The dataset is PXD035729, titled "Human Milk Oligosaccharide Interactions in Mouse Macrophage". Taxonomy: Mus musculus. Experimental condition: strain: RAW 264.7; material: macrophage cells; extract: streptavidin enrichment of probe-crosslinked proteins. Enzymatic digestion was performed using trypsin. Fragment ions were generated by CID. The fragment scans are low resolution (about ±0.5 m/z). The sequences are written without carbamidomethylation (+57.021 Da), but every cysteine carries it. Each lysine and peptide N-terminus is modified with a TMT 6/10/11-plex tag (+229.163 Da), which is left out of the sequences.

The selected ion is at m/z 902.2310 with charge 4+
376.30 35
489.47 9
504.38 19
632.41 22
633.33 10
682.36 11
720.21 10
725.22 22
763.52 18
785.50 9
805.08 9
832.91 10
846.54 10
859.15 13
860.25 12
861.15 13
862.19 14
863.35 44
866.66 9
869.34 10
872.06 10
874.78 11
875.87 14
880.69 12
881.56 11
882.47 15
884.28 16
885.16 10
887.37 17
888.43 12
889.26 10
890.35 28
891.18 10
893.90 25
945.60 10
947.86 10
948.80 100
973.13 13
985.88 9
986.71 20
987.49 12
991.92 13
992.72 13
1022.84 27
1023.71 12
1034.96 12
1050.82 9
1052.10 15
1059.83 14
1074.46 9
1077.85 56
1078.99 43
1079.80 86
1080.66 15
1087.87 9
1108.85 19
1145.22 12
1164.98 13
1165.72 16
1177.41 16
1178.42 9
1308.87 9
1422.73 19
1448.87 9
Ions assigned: 376.30 -> y1 | 504.38 -> y2 | 632.41 -> y3 | 633.33 -> y3 13C | 725.22 -> y10++ | 763.52 -> y4 | 859.15 -> b14++ | 973.13 -> b16++ | 1022.84 -> b17++ | 1165.72 -> b9-H2O | 1177.41 -> b20++ | 1448.87 -> y10
Peptide matches:
1. FDGILGMGYPHISVNNVLPVFDNLMQQK isolated at M+1 (prob. 0.35)
2. FDGILGMGYPHISVNN(deam)VLPVFDNLMQQK (prob. 0.25)
3. FDGILGMGYPHISVNNVLPVFDN(deam)LMQQK (prob. 0.15)
4. FDGILGMGYPHISVN(deam)NVLPVFDNLMQQK (prob. 0.10)